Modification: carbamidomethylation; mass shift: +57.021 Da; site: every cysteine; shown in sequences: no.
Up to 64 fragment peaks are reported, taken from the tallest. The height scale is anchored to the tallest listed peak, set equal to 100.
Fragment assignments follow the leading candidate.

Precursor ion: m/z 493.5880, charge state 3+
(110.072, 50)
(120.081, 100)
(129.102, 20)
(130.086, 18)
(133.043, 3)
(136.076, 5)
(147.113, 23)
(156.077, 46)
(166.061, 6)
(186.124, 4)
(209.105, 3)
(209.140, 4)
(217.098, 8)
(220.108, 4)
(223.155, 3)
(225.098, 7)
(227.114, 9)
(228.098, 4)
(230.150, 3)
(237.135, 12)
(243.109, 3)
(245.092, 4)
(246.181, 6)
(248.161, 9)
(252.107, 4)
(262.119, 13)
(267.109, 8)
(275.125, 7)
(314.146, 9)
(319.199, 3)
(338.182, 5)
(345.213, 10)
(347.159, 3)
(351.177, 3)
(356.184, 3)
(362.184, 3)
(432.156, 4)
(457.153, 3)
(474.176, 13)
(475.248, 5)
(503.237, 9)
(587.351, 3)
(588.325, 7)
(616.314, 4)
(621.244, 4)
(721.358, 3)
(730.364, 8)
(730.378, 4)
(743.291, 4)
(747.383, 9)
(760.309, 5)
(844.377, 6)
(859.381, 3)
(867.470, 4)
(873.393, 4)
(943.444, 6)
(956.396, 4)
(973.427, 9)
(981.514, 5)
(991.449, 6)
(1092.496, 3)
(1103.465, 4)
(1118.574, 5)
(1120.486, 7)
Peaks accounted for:
  147.113 y1+ +K
  246.181 y2+ +V
  867.470 y7+
  981.514 y8+ +N
  1118.574 y9+ +H
  262.119 b2+ +FN
  991.449 b8+
  1120.486 b9+ +E
  129.102 y1-H2O+
  130.086 y1-NH3+
  245.092 b2-NH3+
  1103.465 b9-NH3+
  1092.496 a9+
  209.140 int VH-CO
  237.135 int VH
  243.109 int NQ
  252.107 int HN
  351.177 int NVH
  110.072 imm(H)
  120.081 imm(F)
Proposed sequence: FNVHNHNQELVK, probability 99%
Monoisotopic mass: 1477.7426 Da
Precursor error: -0.3 ppm
Intensity explained: 51%
Bond coverage: 8 of 11
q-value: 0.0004
Neutral mass: 1477.742 Da
Stretches of unproven order: F1-N2, H6-Q8

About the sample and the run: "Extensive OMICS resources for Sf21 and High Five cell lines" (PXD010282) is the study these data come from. The study covers Spodoptera frugiperda and Trichoplusia ni. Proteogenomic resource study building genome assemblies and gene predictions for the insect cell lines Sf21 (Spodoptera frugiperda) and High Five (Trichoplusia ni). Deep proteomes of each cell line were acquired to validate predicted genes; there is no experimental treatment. Sample conditions: strain: Sf21; material: cells; extract: tryptic peptides, high pH reversed-phase prefractionated; method: MaxQuant Andromeda peak list, HCD FTMS. The proteins underwent trypsin digestion. Charge deconvolution was applied to those fragments whose charge was readable.